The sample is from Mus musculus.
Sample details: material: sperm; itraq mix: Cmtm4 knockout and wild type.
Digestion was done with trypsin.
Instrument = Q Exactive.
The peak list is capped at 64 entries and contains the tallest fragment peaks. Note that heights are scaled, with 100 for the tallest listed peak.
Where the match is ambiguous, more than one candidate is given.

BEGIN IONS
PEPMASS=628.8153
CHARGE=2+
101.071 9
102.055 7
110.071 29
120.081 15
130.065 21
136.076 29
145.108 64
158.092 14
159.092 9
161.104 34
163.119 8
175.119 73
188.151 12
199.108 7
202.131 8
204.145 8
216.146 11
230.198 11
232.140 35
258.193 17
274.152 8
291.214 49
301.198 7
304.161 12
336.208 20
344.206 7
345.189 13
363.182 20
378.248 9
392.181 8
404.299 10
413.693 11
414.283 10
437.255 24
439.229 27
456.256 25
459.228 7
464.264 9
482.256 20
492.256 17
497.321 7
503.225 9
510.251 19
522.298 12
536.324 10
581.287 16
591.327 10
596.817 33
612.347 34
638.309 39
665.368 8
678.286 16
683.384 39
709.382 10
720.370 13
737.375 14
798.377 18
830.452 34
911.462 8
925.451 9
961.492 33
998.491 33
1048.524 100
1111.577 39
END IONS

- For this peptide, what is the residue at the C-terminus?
  R, that is, arginine.

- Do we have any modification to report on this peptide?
  Yes. Mods: an iTRAQ 4-plex tag on the N-terminus and oxidation on M9.

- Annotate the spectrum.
  * 175.12 = y1
* 232.14 = b1
* 363.18 = b2
* 510.25 = b3
* 581.29 = b4
* 638.31 = b5
* 737.38 = b6
* 158.09 = y1-NH3
* 456.26 = y4-CH4SO
* 503.23 = y4-NH3
* 612.35 = y6-CH4SO
* 683.38 = y7-CH4SO
* 830.45 = y8-CH4SO
* 961.49 = y9-CH4SO
* 204.15 = a1
* 482.26 = a3
* 709.38 = a6
* 596.82 = p-CH4SO²⁺
* 120.08 = imm(F)
* 145.11 = tag ion

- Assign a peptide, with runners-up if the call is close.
  1) [iTRAQ4plex]-SMFAGVPTM[Oxidation]R | high